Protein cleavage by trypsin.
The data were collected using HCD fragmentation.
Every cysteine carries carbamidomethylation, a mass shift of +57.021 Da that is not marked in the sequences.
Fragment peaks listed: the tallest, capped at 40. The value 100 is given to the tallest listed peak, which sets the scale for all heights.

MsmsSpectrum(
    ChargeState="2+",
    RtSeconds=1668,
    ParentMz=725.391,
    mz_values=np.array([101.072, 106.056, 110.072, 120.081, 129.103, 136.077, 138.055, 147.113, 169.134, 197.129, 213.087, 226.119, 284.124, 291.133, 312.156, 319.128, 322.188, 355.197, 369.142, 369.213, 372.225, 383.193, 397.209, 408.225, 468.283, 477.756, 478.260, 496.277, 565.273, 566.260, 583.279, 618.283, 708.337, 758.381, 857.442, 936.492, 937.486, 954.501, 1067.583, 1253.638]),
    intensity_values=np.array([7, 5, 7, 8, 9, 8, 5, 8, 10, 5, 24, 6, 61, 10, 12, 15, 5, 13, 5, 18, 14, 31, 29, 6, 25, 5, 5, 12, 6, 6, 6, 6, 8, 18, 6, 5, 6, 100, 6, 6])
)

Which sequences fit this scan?
1. VPDALPVGQNSPQK	99%

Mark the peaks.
{"y1": 147.113, "y3": 372.225, "y7": 758.381, "y8": 857.442, "y9": 954.501, "y9^2": 477.756, "y10": 1067.583, "y12": 1253.638, "b2": 197.129, "b3": 312.156, "b4": 383.193, "b5": 496.277, "y1-H2O": 129.103, "y3-NH3": 355.197, "y9-H2O": 936.492, "a2": 169.134, "a5": 468.283, "internal PD": 213.087, "internal PQ": 226.119, "internal PDA": 284.124, "internal PDAL": 397.209, "immonium Q": 101.072, "y9^2 iso1": 478.260}

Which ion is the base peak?
Peak m/z 954.501 -> y9: the last 9 residues (PVGQNSPQK), charge 1+.

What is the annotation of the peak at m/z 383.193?
m/z 383.193 is b4: the first 4 residues (VPDA), charge 1+.

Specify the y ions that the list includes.
y1, y3, y7, y8, y9, y10 and y12.